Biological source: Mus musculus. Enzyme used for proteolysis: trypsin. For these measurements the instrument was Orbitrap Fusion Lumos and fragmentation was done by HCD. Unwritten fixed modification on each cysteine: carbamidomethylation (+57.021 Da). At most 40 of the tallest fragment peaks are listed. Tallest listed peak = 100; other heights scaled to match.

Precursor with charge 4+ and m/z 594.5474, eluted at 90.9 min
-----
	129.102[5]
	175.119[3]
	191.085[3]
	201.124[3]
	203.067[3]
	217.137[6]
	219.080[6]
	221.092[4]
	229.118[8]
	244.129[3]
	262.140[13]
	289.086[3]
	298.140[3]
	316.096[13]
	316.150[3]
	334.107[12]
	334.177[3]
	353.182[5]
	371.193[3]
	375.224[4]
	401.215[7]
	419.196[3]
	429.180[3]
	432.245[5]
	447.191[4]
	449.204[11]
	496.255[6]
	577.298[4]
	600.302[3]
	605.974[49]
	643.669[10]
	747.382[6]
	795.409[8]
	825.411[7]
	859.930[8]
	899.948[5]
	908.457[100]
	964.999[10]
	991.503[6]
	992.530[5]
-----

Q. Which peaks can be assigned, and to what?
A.
908.457  y15^2+
605.974  y15^3+
316.096  internal N(deam)SM-H2O
334.107  internal N(deam)SM
964.999  y16^2+
643.669  y16^3+
795.409  y13^2+
859.930  y14^2+
229.118  b2
401.215  y3
219.080  internal SM
496.255  y8^2+
747.382  y6
991.503  y8
899.948  y15-NH3^2+
447.191  b4
175.119  y1
191.085  internal SM-CO
203.067  internal N(deam)S
201.124  a2
429.180  b4-H2O
316.150  b3
419.196  a4
298.140  b3-H2O

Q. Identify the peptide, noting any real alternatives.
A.
* LN(deam)SMLPEAERLEPFSMKPER: confident, 98%

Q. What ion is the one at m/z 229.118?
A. The m/z 229.118 peak is b2, meaning the first 2 residues (LN), charge 1+.

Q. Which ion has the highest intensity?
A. m/z 908.457 is y15^2+: the last 15 residues (PEAERLEPFSMKPER), charge 2+.

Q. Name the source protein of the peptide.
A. BLOC-1-related complex subunit 5 (Borcs5, Q9D920), residues 173 to 192.

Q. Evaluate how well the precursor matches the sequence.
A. The calculated m/z comes out at 594.5488, for an error of -2.4 ppm.